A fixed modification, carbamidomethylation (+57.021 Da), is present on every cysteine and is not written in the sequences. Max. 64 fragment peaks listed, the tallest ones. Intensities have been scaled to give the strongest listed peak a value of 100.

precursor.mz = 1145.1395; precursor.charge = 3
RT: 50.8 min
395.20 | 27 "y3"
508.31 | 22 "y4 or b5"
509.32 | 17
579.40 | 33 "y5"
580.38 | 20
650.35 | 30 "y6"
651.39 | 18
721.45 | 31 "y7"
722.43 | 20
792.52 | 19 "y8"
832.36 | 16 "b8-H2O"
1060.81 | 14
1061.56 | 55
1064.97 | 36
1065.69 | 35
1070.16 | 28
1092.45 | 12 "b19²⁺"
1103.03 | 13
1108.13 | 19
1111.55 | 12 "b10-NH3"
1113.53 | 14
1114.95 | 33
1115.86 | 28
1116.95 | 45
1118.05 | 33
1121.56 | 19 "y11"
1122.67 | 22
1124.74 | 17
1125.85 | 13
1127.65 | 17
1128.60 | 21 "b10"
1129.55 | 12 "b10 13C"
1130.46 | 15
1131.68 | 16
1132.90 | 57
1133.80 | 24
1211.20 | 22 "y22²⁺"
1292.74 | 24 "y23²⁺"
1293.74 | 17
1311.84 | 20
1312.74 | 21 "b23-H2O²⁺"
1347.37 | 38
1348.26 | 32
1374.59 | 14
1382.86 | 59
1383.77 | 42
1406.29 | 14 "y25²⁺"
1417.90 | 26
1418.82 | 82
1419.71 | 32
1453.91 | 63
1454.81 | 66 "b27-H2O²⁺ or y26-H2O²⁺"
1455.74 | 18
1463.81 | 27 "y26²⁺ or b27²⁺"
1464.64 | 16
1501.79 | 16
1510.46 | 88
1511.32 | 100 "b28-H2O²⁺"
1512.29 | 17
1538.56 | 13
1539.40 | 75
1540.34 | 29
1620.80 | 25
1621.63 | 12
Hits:
#1 EPPLADNLYDEDDDDEGEEEEEAAAAAIGYR and a sodium ion in place of a proton (+21.982 Da), position not fixed by the fragments	tentative

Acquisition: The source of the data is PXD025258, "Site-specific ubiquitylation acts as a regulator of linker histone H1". The sample: method: intact protein mass, micrOTOF II ESI-TOF. Cleavage enzyme: trypsin. Fragmentation = CID. Fragment tolerance: 0.5 m/z.